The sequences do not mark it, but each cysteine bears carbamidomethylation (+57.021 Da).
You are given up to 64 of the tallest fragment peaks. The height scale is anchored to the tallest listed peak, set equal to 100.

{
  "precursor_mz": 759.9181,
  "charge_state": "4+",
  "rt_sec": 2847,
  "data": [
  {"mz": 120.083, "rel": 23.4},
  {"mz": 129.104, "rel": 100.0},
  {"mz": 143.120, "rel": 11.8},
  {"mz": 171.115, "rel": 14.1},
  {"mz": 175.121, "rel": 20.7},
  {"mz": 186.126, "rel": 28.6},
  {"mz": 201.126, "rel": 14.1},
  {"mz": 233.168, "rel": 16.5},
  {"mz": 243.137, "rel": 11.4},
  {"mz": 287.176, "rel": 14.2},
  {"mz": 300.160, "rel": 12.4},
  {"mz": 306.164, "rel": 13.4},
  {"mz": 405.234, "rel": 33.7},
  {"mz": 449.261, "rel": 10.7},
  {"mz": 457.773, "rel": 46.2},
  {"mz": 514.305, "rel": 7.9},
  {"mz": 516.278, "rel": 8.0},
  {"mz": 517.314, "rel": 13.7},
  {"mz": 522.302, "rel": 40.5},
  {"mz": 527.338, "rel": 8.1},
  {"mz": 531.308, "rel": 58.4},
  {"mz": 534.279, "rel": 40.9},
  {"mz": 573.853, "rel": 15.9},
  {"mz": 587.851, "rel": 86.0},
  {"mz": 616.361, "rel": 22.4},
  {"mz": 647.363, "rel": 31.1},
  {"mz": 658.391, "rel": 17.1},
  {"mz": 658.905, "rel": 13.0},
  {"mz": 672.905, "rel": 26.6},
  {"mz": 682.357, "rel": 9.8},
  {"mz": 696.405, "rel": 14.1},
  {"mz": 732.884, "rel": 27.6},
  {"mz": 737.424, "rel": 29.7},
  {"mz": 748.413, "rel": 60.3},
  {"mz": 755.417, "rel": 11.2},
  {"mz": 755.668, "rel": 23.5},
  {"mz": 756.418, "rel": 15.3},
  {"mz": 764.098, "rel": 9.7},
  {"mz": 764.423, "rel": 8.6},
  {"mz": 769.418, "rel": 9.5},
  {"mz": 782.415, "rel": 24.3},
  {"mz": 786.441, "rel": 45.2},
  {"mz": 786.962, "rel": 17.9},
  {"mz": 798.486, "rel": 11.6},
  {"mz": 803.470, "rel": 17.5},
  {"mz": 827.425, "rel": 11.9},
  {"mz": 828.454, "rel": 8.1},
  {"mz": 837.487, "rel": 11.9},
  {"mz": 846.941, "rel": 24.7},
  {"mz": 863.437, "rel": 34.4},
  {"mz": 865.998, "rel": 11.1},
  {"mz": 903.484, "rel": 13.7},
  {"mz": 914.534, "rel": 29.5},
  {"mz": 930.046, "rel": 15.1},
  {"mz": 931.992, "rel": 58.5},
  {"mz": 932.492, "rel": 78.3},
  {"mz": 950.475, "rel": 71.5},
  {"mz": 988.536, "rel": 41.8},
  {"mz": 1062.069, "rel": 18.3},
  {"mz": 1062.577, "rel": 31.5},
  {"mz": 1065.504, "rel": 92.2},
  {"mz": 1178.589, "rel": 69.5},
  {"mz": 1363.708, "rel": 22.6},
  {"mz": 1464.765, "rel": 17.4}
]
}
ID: KIREMQKFLGLEVTGKLDSDTLEVMR [0.99]
Chemical formula: C132H226N36O41S2; Monoisotopic mass: 3035.6148 Da; Mass error: +9.4 ppm; Cleavages seen: 22 of 25; Protein match: Stromelysin-1 (MMP3, P08254); Protein positions: 63-88; Taxon: Homo sapiens; Order not fixed by the main ion series: K1-I2, R3-E4, M5-Q6
Matched peaks: 120.08 imm. F, 143.12 internal LG-CO, 171.12 internal LG, 175.12 y1, 186.13 internal GK, 201.13 internal VT, 243.14 internal LE, 287.18 internal TGK, 300.16 internal GLE, 306.16 y2, 405.23 y3, 449.26 b7-NH3^2+, 457.77 b7^2+, 522.30 b8-H2O^2+, 527.34 b4, 531.31 b8^2+, 534.28 y4, 587.85 b9^2+, 616.36 b10^2+, 647.36 y5, 672.91 b11^2+, 682.36 y12^2+, 696.41 b18^3+, 732.88 y13^2+, 737.42 b12^2+, 748.41 y6, 755.42 parent-H2O^4+, 755.67 parent-NH3^4+, 769.42 b6-NH3, 782.42 y14^2+, 786.44 b6, 786.96 b13^2+, 837.49 b14^2+, 846.94 y15^2+, 863.44 y7, 866.00 b15^2+, 903.48 y16^2+, 914.53 b7, 930.05 b16^2+, 931.99 y17^2+, 932.49 y24^3+, 950.48 y8, 988.54 y18^2+, 1062.07 y19^2+, 1062.58 y19^2+ 13C, 1065.50 y9, 1178.59 y10, 1363.71 y12, 1464.77 y13

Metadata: Organism(s): Homo sapiens. The peptides result from digestion with trypsin. The fragmentation method was HCD.